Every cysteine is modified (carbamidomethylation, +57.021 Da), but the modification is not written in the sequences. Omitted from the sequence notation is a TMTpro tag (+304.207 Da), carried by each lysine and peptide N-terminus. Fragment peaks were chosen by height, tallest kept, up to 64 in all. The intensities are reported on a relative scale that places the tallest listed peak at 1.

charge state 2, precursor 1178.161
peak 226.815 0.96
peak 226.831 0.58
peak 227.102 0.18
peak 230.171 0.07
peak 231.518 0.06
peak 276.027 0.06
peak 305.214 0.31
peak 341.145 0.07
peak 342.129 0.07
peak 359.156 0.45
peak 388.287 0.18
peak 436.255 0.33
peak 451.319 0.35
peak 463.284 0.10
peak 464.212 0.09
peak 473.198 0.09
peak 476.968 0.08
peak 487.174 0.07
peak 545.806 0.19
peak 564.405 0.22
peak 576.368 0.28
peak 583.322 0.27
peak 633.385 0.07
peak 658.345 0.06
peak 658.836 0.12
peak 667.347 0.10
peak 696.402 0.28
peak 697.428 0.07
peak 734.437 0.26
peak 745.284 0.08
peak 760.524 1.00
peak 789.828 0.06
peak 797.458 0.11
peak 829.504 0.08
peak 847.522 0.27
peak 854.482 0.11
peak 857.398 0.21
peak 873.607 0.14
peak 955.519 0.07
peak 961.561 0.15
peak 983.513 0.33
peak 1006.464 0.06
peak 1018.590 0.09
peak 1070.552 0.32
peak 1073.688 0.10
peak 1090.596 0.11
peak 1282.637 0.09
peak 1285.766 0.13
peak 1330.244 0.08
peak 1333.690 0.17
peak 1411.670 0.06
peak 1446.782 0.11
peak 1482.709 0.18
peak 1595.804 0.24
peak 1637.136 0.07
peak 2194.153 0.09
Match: MFITGESPDEALPVLK, 0.99
Modifications: only the fixed ones | Formula: C95[13C]14H177N19[15N]4O31S | Bond coverage: 13 of 15 | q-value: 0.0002 | Protein: L-glutamate gamma-semialdehyde dehydrogenase (putA, Q6MNK1) | Location: 114-129 | Taxon: Bdellovibrio bacteriovorus
Explained peaks: 305.21: tag ion | 342.13: internal-PDE | 436.26: b1 | 451.32: y1 | 564.41: y2 | 583.32: b2 | 696.40: b3 | 760.52: y4 | 797.46: b4 | 854.48: b5 | 873.61: y5 | 955.52: a6 | 983.51: b6 | 1070.55: b7 | 1073.69: y7 | 1282.64: b9 | 1285.77: y9 | 1411.67: b10 | 1482.71: b11 | 1595.80: b12

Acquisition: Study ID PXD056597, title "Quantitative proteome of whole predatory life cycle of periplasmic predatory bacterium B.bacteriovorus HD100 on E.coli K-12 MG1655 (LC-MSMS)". Sample species: Bdellovibrio bacteriovorus HD100. The sample: strain: HD100 and K-12 MG1655; material: cell pellet; genotype: wild type; medium: Ca/HEPES buffer. Proteolysis: trypsin. Acquisition was done on Orbitrap Fusion Lumos.